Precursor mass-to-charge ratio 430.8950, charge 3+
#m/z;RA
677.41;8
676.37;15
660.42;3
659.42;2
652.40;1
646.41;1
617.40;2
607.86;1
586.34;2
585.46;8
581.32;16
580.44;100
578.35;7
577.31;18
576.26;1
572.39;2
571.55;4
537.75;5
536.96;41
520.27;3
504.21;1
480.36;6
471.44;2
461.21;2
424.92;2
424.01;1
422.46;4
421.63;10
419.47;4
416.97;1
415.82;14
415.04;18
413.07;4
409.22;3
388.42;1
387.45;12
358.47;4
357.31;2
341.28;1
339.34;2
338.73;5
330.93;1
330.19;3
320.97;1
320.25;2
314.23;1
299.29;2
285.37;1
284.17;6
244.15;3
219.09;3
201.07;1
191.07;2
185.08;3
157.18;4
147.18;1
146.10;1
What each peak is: 480.36 [y8++] | 536.96 [y9++ +L] | 580.44 [y10++ +S] | 387.45 [y10+++] | 219.09 [b2 +MS] | 461.21 [b4 +LE]
Potential peptides:
1. MSLEDKNNLVK, probability 99%
Modifications: none
Share of listed intensity explained: 43%

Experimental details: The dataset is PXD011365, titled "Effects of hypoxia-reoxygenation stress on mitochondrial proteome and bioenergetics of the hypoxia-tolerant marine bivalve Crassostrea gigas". Species of origin: Magallana gigas. enzyme=trypsin. Fragment m/z values are accurate only to about 0.5.